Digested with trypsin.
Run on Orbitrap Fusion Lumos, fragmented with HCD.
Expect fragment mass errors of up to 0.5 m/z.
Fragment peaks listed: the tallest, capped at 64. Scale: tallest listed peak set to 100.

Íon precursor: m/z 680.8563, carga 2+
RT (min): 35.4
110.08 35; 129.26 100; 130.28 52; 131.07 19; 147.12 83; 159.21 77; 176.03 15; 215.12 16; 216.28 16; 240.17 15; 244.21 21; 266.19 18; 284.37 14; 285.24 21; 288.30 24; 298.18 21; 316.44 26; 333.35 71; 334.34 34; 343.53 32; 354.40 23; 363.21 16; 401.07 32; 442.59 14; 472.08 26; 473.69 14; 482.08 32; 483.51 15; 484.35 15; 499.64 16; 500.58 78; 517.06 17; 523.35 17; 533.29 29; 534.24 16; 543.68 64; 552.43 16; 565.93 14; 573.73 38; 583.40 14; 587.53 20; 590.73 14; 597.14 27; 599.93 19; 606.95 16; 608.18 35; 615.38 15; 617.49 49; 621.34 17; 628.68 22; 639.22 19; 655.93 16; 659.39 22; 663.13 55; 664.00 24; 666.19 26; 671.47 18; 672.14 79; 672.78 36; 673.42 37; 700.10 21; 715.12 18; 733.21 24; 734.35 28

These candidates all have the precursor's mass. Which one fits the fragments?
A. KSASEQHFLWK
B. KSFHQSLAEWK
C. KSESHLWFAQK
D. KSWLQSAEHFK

KSFHQSLAEWK, candidate B.

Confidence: 0.99
Fragment ions:
110.08	Imm-H
129.26	y1-H2O+
147.12	y1+
159.21	Imm-W
333.35	y2+
363.21	b3+
533.29	y4+
573.73	y9++
672.14	precursor-H2O++